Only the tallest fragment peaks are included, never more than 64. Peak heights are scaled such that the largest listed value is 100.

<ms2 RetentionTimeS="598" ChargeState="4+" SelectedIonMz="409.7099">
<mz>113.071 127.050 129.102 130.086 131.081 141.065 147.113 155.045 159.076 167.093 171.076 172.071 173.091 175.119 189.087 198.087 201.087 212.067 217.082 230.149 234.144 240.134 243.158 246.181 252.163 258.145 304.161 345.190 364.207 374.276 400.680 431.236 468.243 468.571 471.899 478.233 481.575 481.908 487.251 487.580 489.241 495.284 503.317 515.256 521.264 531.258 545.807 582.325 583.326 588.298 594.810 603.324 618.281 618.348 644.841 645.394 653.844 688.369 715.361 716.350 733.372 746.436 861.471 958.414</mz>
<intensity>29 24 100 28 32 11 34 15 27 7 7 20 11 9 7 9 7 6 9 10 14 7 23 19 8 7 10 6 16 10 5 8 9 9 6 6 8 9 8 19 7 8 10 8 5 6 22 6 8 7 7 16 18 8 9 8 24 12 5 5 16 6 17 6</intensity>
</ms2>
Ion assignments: 129.10 is y1-18 | 130.09 is y1-17 | 131.08 is a2 | 141.07 is b2-18 | 147.11 is y1 | 159.08 is b2 | 172.07 is internal GN | 189.09 is internal TD-28 | 198.09 is b3-18 | 217.08 is internal TD | 230.15 is internal TK | 240.13 is internal EK-18 | 243.16 is y4-18^2 | 246.18 is y2 | 252.16 is y4^2 | 258.15 is internal EK | 364.21 is y9^3 | 374.28 is y3 | 431.24 is y7^2 | 487.25 is internal KKDD | 495.28 is y8^2 | 503.32 is y4 | 545.81 is y9^2 | 594.81 is y10-17^2 | 603.32 is y10^2 | 618.35 is y5 | 644.84 is y11-18^2 | 653.84 is y11^2 | 715.36 is y6-18 | 716.35 is y6-17 | 733.37 is y6 | 861.47 is y7
Interpretation: GTGNTDTKKDDEKVK (prob. 0.99)
Elemental formula: C66H114N20O28
Precursor error: -0.4 ppm
Share of listed intensity explained: 63%
Bonds covered: 12 of 14
From protein: Leiomodin-1 (LMOD1, P29536)
Species: Homo sapiens
Measured neutral mass: 1634.810 Da
Residues the ladder does not order: G1-T2, G3-N4

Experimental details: The sample was prepared from Homo sapiens. Experimental condition: clinical group: histologically normal; time: adult; material: urinary bladder; extract: SDS-PAGE gel protein fractionation; method: gel fractionation, LTQ Orbitrap Elite; fraction: 20. The protease used was trypsin. MS/MS fragmentation: HCD.